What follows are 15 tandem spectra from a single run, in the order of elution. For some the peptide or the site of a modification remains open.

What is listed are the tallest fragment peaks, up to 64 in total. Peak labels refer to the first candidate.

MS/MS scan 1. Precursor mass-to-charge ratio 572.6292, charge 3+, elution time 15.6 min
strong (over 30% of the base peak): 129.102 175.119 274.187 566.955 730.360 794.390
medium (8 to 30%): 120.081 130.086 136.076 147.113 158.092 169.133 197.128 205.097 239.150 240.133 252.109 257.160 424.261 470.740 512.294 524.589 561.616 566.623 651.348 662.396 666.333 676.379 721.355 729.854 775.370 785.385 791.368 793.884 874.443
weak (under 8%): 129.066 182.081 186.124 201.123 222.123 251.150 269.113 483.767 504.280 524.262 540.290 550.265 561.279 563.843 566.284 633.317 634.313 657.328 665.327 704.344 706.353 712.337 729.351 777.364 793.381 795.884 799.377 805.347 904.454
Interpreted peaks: y1 (175.119), y2 (274.187), y12^2+ (794.390), y11^2+ (730.360), prec-17^3+ (566.955), y5 (651.348), b2-18^2+ (120.081), b2-17 (240.133), y11-18^2+ (721.355), y10^2+ (666.333), y12-18^2+ (785.385), prec-18^3+ (566.623), b2 (257.160), b2-18 (239.150), y1-17 (158.092), b8-18^2+ (524.262), b10^2+ (657.328), y5-17 (634.313), y4 (504.280)
Hits:
1) KQQGHRQW[Oxidation]FTEVR (70%)
Observed mass: 1714.866 Da

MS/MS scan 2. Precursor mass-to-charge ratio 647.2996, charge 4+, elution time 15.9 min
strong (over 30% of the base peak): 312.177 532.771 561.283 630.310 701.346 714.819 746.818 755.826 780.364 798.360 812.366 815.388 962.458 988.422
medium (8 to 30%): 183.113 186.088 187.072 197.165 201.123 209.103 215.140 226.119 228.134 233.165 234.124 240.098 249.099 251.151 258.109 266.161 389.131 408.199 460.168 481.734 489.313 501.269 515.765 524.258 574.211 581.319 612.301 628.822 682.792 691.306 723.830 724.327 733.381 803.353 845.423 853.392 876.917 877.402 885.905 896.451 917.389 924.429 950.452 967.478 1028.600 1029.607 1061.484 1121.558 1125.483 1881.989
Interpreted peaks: b8 (815.388), y13^2+ (812.366), y12^2+ (755.826), b6 (630.310), b7 (701.346), y12-18^2+ (746.818), y2 (312.177), b8-17 (798.360), y8 (988.422), y13-64^2+ (780.364), b9 (962.458), y12-64^2+ 13C (724.327), y7-64 (853.392), y12-64^2+ (723.830), internal EQ-18 (240.098), y11^2+ (691.306), y8-64 (924.429), y11-17^2+ (682.792), b5 (501.269), y14^2+ (885.905), internal AN (186.088), internal GE (187.072), y9-64 (1061.484), internal HA (209.103), b6-18 (612.301), internal DSGE (389.131), y7 (917.389), internal EQ (258.109), y6 (803.353), y4-64 (524.258), y9 (1125.483), b8^2+ (408.199), b9^2+ (481.734)
Hits:
1) KIDSGEANFIEQQHANSQM[Oxidation]EHR selected as M+1 (99%)
Observed mass: 2585.169 Da (M+1 peak)

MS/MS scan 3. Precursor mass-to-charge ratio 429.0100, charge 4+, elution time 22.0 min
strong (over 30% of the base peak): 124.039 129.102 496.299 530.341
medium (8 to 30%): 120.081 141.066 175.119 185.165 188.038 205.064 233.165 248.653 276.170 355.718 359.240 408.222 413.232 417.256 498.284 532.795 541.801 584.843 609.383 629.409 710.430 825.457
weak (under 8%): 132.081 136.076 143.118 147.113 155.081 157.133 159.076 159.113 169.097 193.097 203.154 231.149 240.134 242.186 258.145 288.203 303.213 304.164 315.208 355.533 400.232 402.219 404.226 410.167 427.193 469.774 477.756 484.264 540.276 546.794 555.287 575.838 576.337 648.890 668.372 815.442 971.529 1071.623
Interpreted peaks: a1 (129.102), y4 (530.341), y1 (175.119), y11^2+ (584.843), y5 (629.409), imm. F (120.081), a2 (276.170), internal GT-18 (141.066), b2 (304.164), internal PGTGN (427.193), b12^2+ (648.890), internal GT (159.076), y5^2+ (315.208), b9 (971.529), y11-18^2+ (575.838), internal PGTGNI (540.276), y2 (303.213), internal IK (242.186), internal PG (155.081), y3-17 (400.232), b9-17^2+ (477.756), y10 (1071.623)
Hits:
1) [Carbamidomethyl]-VFIKPGTGNIVINKR (70%)
Observed mass: 1712.011 Da

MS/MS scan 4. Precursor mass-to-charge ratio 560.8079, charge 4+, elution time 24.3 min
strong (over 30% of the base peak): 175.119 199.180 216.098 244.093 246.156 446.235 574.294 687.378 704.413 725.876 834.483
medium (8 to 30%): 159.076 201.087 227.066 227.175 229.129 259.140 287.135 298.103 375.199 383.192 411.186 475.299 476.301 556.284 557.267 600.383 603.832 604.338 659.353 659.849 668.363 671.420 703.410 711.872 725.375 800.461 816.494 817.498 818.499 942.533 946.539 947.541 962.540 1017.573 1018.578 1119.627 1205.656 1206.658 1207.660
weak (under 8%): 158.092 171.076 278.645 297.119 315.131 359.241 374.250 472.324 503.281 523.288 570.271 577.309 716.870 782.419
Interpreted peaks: y5 (574.294), y4 (446.235), y2 (246.156), y1 (175.119), y6 (687.378), y5-17 (557.267), b4-17 (411.186), y3 (375.199), a3 (287.135), y7 (800.461), y5-18 (556.284), y2-17 (229.129), b3-17 (298.103), y9 (942.533), y5-18^2+ (278.645), a2 (158.092), b3-18 (297.119), b3 (315.131), b5-18 (523.288)
Hits:
1) QGEILKAEGDKQAAILQAEAR selected as M+1 (90%)
Observed mass: 2239.202 Da (M+1 peak)

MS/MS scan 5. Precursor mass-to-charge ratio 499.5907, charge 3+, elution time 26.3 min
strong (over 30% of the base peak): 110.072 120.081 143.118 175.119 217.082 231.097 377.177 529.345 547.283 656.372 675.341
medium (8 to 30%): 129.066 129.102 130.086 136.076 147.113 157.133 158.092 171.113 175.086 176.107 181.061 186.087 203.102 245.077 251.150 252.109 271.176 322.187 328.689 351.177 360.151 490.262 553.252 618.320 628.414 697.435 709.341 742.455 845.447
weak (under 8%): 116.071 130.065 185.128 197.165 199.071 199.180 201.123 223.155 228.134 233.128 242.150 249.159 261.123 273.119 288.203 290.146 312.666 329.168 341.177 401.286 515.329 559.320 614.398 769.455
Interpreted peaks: y1 (175.119), imm. H (110.072), y5 (547.283), y3 (377.177), internal GL-28 (143.118), y7 (675.341), internal GL (171.113), internal GA (129.066), b3 (351.177), y6 (618.320), y4 (490.262), y1-17 (158.092), internal NH (252.109), b6 (709.341), y3-17 (360.151), b4 (553.252), y9 (845.447), internal GAG (186.087), y2 (290.146), y2-17 (273.119), internal LS (201.123), y7-18^2+ (329.168), internal LGA (242.150), internal GLG (228.134)
Hits:
1) VNHW[Oxidation]VGLGAGLSDR (75%)
Observed mass: 1495.750 Da

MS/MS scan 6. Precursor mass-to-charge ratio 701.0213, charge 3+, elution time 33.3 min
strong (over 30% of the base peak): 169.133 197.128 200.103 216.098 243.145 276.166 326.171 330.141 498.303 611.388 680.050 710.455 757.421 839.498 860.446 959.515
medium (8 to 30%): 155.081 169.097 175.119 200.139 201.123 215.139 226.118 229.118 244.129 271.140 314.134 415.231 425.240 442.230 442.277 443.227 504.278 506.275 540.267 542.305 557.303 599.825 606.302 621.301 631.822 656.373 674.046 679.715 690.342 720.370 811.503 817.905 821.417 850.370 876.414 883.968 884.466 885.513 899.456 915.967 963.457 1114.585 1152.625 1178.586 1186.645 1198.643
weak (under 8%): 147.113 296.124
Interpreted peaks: b3 (200.103), a4 (243.145), y1 (175.119), y16^2+ (915.967), y16-64^2+ 13C (884.466), y5 (606.302), b4 (271.140), y5-64 (542.305), y8 (963.457), y8-64 (899.456), y10 (1178.586), y7 (850.370), y14^2+ (817.905), y16-64^2+ (883.968), y10-64 (1114.585)
Hits:
1) AAGAPVEVDISKLEN[Deamidated]GQM[Oxidation]VR (85%)
Precursor error: -4.8 ppm
Observed mass: 2100.042 Da

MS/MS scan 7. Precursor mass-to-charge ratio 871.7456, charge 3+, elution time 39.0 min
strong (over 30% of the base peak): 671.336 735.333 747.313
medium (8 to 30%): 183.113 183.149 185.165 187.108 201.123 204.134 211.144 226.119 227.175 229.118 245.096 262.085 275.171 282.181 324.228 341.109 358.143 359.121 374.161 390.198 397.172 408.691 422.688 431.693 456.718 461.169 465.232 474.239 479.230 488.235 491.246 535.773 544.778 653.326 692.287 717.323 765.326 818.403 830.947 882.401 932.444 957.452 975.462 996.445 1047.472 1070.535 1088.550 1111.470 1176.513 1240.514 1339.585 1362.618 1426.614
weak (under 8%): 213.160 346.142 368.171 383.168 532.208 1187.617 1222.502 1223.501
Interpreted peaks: y7 (735.333), y7-64 (671.336), b6-18 (747.313), y11 (1240.514), b6 (765.326), internal PM[Oxidation]TD (461.169), b8^2+ (488.235), y3 (275.171), y2 (204.134), y5 (491.246), a2 (201.123), b9^2+ (544.778), b7-18^2+ (422.688), y10 (1111.470), b8-18 (957.452), b7^2+ (431.693), y11-64 (1176.513), y2-17 (187.108), y8 (882.401), b8-18^2+ (479.230), b8 (975.462), internal PM[Oxidation] (245.096), y13 (1426.614), b2 (229.118), y7-18 (717.323), y4 (390.198), y9 (996.445), internal PL-28 (183.149), y10-64 (1047.472), y13-64 (1362.618), y8-64 (818.403), internal PL (211.144), b6-18^2+ (374.161), b9 (1088.550), internal LL (227.175), internal EDN-18 (341.109), y9-64 (932.444), internal PLL (324.228), b9-18^2+ (535.773), b9-18 (1070.535), internal LV-28 (185.165), internal EDN (359.121), y12 (1339.585), y11-18 13C (1223.501), b6^2+ (383.168), internal PM[Oxidation]TDA (532.208), y11-18 (1222.502), internal LV (213.160), y7^2+ (368.171), b10 (1187.617), internal PM[Oxidation]T (346.142)
Hits:
1) EVMKM[Dioxidation]NPLLVSVEDNFPM[Oxidation]TDAGK (60%)
2) EVM[Dioxidation]KMNPLLVSVEDNFPM[Oxidation]TDAGK (30%)
Observed mass: 2612.215 Da

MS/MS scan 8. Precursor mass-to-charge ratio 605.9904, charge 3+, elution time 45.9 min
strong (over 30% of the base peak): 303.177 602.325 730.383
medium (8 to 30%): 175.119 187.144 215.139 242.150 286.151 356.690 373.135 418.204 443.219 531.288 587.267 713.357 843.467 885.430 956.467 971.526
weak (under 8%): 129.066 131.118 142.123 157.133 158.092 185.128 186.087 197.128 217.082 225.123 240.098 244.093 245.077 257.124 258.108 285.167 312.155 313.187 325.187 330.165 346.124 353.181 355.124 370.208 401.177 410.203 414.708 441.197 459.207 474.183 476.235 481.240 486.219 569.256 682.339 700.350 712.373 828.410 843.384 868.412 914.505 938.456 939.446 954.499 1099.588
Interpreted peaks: no ion series assigned
Hits: no peptide assigned
Observed mass: 1814.949 Da

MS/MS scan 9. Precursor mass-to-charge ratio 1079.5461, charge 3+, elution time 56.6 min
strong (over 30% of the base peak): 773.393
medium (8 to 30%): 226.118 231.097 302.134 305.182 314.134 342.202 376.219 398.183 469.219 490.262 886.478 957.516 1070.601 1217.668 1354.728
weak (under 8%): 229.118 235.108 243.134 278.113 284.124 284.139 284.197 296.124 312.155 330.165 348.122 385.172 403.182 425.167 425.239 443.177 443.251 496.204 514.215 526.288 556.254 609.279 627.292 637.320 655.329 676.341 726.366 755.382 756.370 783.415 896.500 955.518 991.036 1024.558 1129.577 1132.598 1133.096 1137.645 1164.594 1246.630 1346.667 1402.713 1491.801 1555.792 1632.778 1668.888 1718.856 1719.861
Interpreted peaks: y7 (773.393), y12 (1354.728), y9 (957.516), y8 (886.478), y5 (490.262), y10 (1070.601), y11 (1217.668), internal PWN (398.183), b3 (342.202), y3 (305.182), y4 (376.219), internal ET (231.097), internal PWNA (469.219), internal TEA (302.134), internal VE (229.118), internal PW (284.139), b5-18 (526.288), y22-64^2+ 13C (1133.096), y15 (1668.888), internal AM[Oxidation]E (348.122), y22^2+ (1164.594), internal VET-18 (312.155), y7-17 (756.370), internal TEA-18 (284.124), b4-18 (425.239), internal PWNASA (627.292), y18^2+ (955.518), y7-18 (755.382), b4 (443.251), y19^2+ (991.036), internal PWNAS (556.254), y6 (676.341), b6-18 (655.329), internal VET (330.165), internal AY (235.108), y22-64^2+ (1132.598), internal TTEA (403.182), b7-18 (726.366)
Hits:
1) LVETTEAYAM[Oxidation]EAGALSNIHFLAIPWNASAK selected as M+2 (98%)
Observed mass: 3235.616 Da (M+2 peak)

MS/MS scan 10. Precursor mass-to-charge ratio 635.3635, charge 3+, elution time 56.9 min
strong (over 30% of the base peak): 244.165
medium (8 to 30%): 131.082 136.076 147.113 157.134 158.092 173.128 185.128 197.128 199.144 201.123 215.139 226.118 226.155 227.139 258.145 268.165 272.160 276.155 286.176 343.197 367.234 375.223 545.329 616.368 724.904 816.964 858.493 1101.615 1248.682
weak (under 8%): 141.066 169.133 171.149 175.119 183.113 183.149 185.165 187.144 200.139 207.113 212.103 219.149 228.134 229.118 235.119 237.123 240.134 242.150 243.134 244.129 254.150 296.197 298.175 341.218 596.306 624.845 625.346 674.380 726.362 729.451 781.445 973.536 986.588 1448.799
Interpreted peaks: a2 (244.165), a1 (131.082), b2 (272.160), internal LA-28 (157.134), y2-18 (258.145), internal LA (185.128), internal TV-28 (173.128), y1 (147.113), internal AIT-18 (268.165), internal AIT (286.176), y11 (1248.682), internal TV (201.123), y2 (276.155), b3 (343.197), y15^2+ (816.964), internal IT (215.139), y6 (616.368), internal IT-18 (197.128), y10 (1101.615), y8 (858.493), y5 (545.329), y3 (375.223), y13^2+ (724.904), internal LAG (242.150), internal IT-28 (187.144), y7 (729.451), y9 (986.588), internal VE (229.118), y14^2+ (781.445), y11^2+ 13C (625.346), internal TV-18 (183.113), y12^2+ (674.380), y11^2+ (624.845), b2-18 (254.150), internal EL (243.134), internal DK (244.129), internal AGLV (341.218), y13 (1448.799)
Hits:
1) [Carbamidomethyl]-TLAITVFDKELAGLVEK (70%)
Observed mass: 1903.069 Da

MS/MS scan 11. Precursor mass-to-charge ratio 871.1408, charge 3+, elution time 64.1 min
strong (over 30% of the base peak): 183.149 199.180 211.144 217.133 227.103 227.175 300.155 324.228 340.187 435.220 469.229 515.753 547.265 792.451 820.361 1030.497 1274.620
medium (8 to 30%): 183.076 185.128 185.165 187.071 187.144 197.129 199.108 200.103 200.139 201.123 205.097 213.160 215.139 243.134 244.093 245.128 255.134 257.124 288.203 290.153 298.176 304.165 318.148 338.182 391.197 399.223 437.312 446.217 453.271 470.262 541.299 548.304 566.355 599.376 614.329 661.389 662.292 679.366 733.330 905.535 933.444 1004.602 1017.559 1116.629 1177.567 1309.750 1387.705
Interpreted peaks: b3 (300.155), y5 (435.220), y7 (661.389), y10 (1017.559), y6 (548.304), b6 (541.299), b2 (187.071), y11 (1116.629), b5 (470.262), b4 (399.223)
Hits:
1) N[Deamidated]ALVAALGEDKANNLVDQILLGSGSK (90%)
Precursor error: +5.4 ppm
Observed mass: 2610.401 Da

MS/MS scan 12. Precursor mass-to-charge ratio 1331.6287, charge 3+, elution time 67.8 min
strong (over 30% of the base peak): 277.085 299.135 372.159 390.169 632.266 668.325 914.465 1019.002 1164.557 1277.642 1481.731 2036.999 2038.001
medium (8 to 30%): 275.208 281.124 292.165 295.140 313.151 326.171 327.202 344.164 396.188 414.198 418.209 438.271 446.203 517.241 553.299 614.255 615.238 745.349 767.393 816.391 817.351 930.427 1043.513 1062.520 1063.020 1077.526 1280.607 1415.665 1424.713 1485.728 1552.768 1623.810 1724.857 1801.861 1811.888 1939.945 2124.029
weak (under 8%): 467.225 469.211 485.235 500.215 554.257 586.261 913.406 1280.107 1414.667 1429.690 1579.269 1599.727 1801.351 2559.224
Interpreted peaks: b2 (277.085), y19 13C (2038.001), y9 (1164.557), y12 (1481.731), internal PSNFAD (632.266), y19 (2036.999), internal PSN (299.135), b3-18 (372.159), y7 (914.465), b3 (390.169), y10 (1277.642), y19^2+ (1019.002), y5 (668.325), y4 (553.299), y3 (438.271), b7-18 (817.351), y13 (1552.768), y8 (1077.526), internal PSNF (446.203), y6 (767.393), y35^2+ 13C (1801.861), b3-64 (326.171), y14 (1623.810), y16 (1811.888), internal SPGA (313.151), y25^2+ 13C (1280.607), internal PSNFA (517.241), internal PSN-18 (281.124), y20 (2124.029), y15 (1724.857), y11 (1424.713), internal YK (292.165), y20^2+ 13C (1063.020), y2 (275.208), internal DLAN (414.198), b13-18 13C (1415.665), y18 (1939.945), y20^2+ (1062.520), y29^2+ (1485.728), b13-18 (1414.667), internal PGASTA (485.235), y25^2+ (1280.107), y35^2+ (1801.351), b4-18 (469.211), y25 (2559.224)
Hits:
1) EM[Oxidation]LPSNFADLANIGSGAYSPGASTAAGFLSYFVDDYKK selected as M+2 (70%)
2) EM[Oxidation]LPSNFADLAN[Deamidated]IGSGAYSPGASTAAGFLSYFVDDYKK selected as M+1 (25%)
Observed mass: 3991.864 Da (M+2 peak)

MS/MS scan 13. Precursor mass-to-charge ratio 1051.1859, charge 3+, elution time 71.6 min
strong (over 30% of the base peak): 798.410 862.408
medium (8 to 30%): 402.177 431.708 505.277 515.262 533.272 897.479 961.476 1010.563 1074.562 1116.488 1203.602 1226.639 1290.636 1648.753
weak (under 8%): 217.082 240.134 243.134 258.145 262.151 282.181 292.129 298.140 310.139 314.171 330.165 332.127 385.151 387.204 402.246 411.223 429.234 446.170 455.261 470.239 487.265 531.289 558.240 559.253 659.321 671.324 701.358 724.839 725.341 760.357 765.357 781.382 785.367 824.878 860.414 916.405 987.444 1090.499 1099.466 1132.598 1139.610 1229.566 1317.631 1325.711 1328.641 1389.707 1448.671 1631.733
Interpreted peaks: y7 (862.408), y7-64 (798.410), b6 (533.272), y8-64 (897.479), b6-18 (515.262), y11 (1290.636), y11-64 (1226.639), y9 (1074.562), y7^2+ (431.708), y9-64 (1010.563), b16 (1648.753), a6 (505.277), b13 (1317.631), b3 (258.145), internal SEL (330.165), internal SE (217.082), y3 (402.246), internal PTETE (558.240), internal EI (243.134), internal PTETEI (671.324), internal NMAE (446.170), internal MAE (332.127), y12 (1389.707), y6 (765.357), y10-64 (1139.610), b4-18 (387.204), b3-18 (240.134), b14 (1448.671), y4 (531.289), y6-64 (701.358), internal SFG (292.129), internal AEL (314.171), internal ELVS (429.234), b16-17 (1631.733), b9 (860.414), b11 (1090.499), y12-64 (1325.711)
Hits:
1) GLSFGAPTETEINMAELVSELVPSM[Oxidation]EQVR selected as M+1 (99%)
Observed mass: 3150.536 Da (M+1 peak)

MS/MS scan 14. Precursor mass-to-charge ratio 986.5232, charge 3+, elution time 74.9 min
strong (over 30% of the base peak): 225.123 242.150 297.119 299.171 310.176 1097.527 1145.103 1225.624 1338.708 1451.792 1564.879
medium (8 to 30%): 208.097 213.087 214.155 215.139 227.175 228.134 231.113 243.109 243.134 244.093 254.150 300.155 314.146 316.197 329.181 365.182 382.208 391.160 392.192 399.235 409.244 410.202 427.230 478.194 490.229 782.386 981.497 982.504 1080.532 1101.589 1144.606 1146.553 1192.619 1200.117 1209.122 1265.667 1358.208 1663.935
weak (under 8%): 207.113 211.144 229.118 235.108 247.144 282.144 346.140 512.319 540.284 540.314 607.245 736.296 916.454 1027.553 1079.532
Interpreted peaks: b2 (242.150), y2 (310.176), b3 (299.171), b20^2+ (1145.103), y10 (1225.624), b2-17 (225.123), y11 (1338.708), y12 (1451.792), y9 (1097.527), y13 (1564.879), b4 (427.230), b4-17 (410.202), y19^2+ (1144.606), internal QGQ (314.146), internal DQ (244.093), y21^2+ (1265.667), y23^2+ (1358.208), internal FDQ (391.160), internal IE (243.134), y6 (782.386), y3 (409.244), y14 (1663.935), y8 (982.504), internal IE-28 (215.139), internal IL (227.175), internal NQ (243.109), internal SFDQ (478.194), a2 (214.155), a4 (399.235), internal DQFV (490.229), b3-17 (282.144), internal FV (247.144), internal SF (235.108), y4 (540.284), y17^2+ (1027.553), a5 (512.319), internal SF-28 (207.113), b5 (540.314)
Hits:
1) LQGQIESFDQFVILLKN[Deamidated]TVNQMVYK selected as M+1 (90%)
Observed mass: 2956.548 Da (M+1 peak)

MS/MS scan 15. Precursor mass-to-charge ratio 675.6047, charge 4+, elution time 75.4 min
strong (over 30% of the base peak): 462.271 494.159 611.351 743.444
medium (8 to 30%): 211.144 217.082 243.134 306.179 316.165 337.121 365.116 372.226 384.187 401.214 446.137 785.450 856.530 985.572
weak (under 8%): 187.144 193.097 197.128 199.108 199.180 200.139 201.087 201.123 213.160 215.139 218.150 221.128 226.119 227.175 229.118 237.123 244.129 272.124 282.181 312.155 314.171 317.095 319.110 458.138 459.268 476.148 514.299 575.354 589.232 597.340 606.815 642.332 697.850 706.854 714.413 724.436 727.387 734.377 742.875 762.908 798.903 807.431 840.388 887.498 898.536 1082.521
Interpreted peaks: y5 (611.351), y3 (401.214), y3-17 (384.187), y5^2+ (306.179), y6 (724.436), b11^2+ (706.854), b11-18^2+ (697.850), b10^2+ (642.332), b8-17 (1082.521), internal AEA (272.124), b9^2+ (606.815), internal ELA (314.171), y7 (887.498), y4 (514.299), b6-17 (840.388)
Hits:
1) [Carbamidomethyl]-QWEDKIIELAEALDTYIPLPER (20%)
2) QWEDK[Carbamidomethyl]IIELAEALDTYIPLPER (10%)
Observed mass: 2698.390 Da

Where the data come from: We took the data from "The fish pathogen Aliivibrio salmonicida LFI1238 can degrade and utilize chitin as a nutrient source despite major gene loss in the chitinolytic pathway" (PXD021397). Species of origin: Aliivibrio salmonicida LFI1238. The sample: strain: LFI1238; medium: minimal medium with 1% beta-chitin as sole carbon source; time: mid-exponential phase. Proteolysis was carried out with trypsin. MS instrument: Q Exactive | fragmentation: HCD.